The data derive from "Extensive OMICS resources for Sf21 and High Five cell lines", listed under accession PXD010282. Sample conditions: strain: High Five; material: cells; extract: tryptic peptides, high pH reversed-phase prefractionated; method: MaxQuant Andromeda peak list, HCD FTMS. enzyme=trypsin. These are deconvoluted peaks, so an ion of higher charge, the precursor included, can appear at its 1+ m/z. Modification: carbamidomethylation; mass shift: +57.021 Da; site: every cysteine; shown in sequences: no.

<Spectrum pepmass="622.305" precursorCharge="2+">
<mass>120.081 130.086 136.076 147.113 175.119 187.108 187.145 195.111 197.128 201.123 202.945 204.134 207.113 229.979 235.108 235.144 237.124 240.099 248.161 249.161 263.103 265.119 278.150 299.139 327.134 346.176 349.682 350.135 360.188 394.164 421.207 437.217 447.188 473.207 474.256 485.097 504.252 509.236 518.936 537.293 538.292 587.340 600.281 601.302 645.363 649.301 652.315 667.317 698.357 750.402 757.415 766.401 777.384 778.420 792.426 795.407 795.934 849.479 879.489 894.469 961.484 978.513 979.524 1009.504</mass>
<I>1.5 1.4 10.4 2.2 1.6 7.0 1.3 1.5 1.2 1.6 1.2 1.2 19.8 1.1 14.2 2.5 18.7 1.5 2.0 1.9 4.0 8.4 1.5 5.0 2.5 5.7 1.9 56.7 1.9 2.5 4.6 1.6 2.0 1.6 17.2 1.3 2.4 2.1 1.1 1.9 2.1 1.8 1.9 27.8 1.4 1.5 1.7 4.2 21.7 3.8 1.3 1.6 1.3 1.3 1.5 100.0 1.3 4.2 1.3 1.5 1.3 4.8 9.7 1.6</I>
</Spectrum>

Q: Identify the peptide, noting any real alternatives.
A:
1) SFDVPPPPMEK, 99%

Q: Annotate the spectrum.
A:
- y1, 147.113
- y4, 504.252
- y5, 601.302
- y6, 698.357
- y6++, 349.682
- y7, 795.407
- y8, 894.469
- y9, 1009.504
- b2, 235.108
- b3, 350.135
- y1-NH3, 130.086
- a2, 207.113
- int VP, 197.128
- int FD, 263.103
- int PPPPME, 649.301
- imm(F), 120.081